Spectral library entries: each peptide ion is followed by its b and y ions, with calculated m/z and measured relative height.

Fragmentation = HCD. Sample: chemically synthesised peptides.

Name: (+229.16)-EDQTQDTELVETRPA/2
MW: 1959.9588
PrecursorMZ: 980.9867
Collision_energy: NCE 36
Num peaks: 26
187.108 33 y2
343.209 6 y3
359.213 36 b1
444.257 69 y4
474.240 100 b2
573.299 13 y5
602.298 28 b3
672.367 9 y6
703.346 17 b4
785.452 23 y7
831.405 17 b5
887.936 35 b13^2
914.494 8 y8
936.463 5 b14^2
946.432 53 b6
1015.542 63 y9
1047.479 9 b7
1130.569 13 y10
1176.522 37 b8
1258.627 10 y11
1289.606 22 b9
1359.675 12 y12
1388.674 11 b10
1487.734 17 y13
1517.717 9 b11
1602.761 8 y14

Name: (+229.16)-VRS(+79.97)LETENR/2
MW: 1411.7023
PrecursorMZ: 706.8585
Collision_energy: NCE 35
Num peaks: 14
175.119 52 y1
289.162 100 y2
329.239 12 b1
418.204 8 y3
485.340 27 b2
519.252 42 y4
542.743 3 y8^2
619.803 8 b8^2
648.295 8 y5
761.379 23 y6
894.465 7 b5
928.377 4 y7
1124.555 9 b7
1238.598 4 b8

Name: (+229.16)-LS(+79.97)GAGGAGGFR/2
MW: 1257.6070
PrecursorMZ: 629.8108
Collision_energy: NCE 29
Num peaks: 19
175.119 66 y1
322.187 5 y2
343.254 67 b1
379.209 5 y3
436.230 10 y4
507.267 7 y5
510.253 20 b2
564.289 14 y6
621.310 89 y7
638.311 17 b4
692.347 10 y8
695.333 6 b5
749.369 100 y9
752.354 6 b6
823.391 8 b7
880.413 5 b8
916.367 5 y10
937.434 10 b9
1084.503 6 b10

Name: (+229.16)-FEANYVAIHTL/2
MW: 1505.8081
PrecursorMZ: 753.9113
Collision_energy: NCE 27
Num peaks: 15
233.150 4 y2
370.208 71 y3
377.239 3 b1
483.293 10 y4
506.281 4 b2
554.330 9 y5
577.318 2 b3
637.840 100 b9^2
653.398 1 y6
688.364 96 b10^2
691.361 7 b4
854.425 13 b5
953.493 17 b6
1024.530 43 b7
1137.614 64 b8

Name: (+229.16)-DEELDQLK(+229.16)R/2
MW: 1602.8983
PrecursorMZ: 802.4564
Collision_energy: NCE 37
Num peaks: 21
175.119 50 y1
345.197 39 b1
387.263 32 y4^2
444.777 2 y5^2
474.240 27 b2
501.319 11 y6^2
532.377 6 y2
565.840 9 y7^2
603.282 35 b3
630.361 55 y8^2
645.461 6 y3
715.401 24 b8^2
716.366 18 b4
773.519 90 y4
831.393 100 b5
888.546 12 y5
959.452 21 b6
1001.630 15 y6
1072.536 14 b7
1130.673 16 y7
1259.716 27 y8

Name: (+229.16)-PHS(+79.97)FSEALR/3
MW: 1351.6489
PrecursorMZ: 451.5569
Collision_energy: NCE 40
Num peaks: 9
175.119 100 y1
232.645 51 b2^2
288.203 17 y2
316.144 8 b3^2
359.240 66 y3
464.282 31 b2
488.283 43 y4
575.315 90 y5
722.383 16 y6

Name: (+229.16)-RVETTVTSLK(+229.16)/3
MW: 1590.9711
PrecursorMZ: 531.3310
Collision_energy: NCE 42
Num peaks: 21
193.639 8 b1^2
245.184 2 y2^2
307.695 20 b3^2
358.219 8 b4^2
376.276 100 y1
386.271 3 b1
408.742 36 b5^2
458.277 18 b6^2
489.360 52 y2
508.801 16 b7^2
552.317 9 b8^2
576.392 69 y3
614.382 6 b3
677.440 71 y4
715.430 3 b4
776.508 10 y5
816.478 18 b5
877.556 3 y6
915.546 6 b6
1103.626 5 b8
1216.710 3 b9

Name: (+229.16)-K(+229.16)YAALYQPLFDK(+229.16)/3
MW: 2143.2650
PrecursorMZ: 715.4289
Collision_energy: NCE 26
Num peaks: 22
376.276 8 y1
411.268 3 b3^2
424.758 21 y5^2
446.786 5 b4^2
488.787 3 y6^2
491.303 7 y2
503.328 13 b5^2
584.860 22 b6^2
638.371 14 y3
648.889 100 b7^2
697.416 2 b8^2
751.455 5 y4
753.958 10 b9^2
827.492 3 b10^2
848.508 51 y5
885.006 5 b11^2
892.566 2 b4
976.567 5 y6
1005.650 3 b5
1139.630 3 y7
1168.713 6 b6
1296.772 11 b7

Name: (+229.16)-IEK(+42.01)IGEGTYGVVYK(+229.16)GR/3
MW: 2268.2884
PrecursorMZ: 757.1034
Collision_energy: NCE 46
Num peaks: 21
175.119 28 y1
232.140 15 y2
321.705 9 b3^2
343.254 54 b1
472.297 77 b2
504.314 6 y7^2
550.313 3 b8^2
589.398 6 y3
642.402 100 b3
752.462 11 y4
755.486 28 b4
812.508 16 b5
851.530 11 y5
941.551 8 b6
950.598 4 y6
998.572 7 b7
1007.620 10 y7
1099.620 4 b8
1170.683 5 y8
1328.752 3 y10
1514.816 4 y12

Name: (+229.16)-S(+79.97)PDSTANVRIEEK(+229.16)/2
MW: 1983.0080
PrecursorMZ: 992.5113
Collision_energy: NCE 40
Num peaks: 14
376.276 100 y1
397.169 43 b1
505.318 58 y2
609.248 12 b3
634.361 39 y3
644.875 11 y9^2
688.391 94 y10^2
747.445 40 y4
794.431 50 y12^2
903.546 10 y5
1002.615 11 y6
1288.742 10 y9
1375.774 64 y10
1587.854 25 y12

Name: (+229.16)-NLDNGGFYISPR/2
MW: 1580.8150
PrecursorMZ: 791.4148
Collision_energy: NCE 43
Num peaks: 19
175.119 66 y1
272.172 57 y2
344.213 100 b1
359.204 28 y3
457.297 31 b2
472.288 13 y4
572.324 67 b3
635.351 11 y5
686.367 20 b4
743.389 13 b5
800.410 92 b6
896.462 12 y8
947.478 67 b7
1010.505 71 y9
1110.542 24 b8
1125.532 16 y10
1223.626 6 b9
1238.616 11 y11
1407.711 8 b11